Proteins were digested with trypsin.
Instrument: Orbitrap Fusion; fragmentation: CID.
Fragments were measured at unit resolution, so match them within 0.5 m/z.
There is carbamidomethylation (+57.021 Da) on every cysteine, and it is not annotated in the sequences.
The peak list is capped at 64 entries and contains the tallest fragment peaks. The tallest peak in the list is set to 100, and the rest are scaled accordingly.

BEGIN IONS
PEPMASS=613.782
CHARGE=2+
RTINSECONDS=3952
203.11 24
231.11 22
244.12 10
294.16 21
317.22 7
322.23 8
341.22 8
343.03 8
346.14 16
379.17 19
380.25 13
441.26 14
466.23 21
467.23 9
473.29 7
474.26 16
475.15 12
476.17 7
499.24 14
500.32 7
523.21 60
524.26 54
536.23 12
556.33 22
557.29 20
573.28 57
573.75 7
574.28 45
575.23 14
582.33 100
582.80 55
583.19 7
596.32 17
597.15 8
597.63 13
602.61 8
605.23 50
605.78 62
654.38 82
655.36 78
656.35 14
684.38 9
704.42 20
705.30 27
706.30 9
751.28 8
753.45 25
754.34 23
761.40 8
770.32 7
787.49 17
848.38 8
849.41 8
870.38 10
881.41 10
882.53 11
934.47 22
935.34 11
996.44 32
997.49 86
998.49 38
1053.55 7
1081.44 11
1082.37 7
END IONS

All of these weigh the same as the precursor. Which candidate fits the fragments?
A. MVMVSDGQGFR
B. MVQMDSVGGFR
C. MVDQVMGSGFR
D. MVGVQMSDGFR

C fits best.

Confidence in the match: near certain, 99%
Assigned peaks: 322.23 [y2+], 379.17 [y3+], 466.23 [y4+], 523.21 [y5+], 654.38 [y6+], 753.45 [y7+], 881.41 [y8+], 441.26 [y8++], 996.44 [y9+], 231.11 [b2+], 346.14 [b3+], 474.26 [b4+], 573.28 [b5+], 704.42 [b6+], 761.40 [b7+], 848.38 [b8+], 556.33 [b5-NH3+], 203.11 [a2+], 605.23 [precursor-H2O++], 467.23 [y4+ 13C]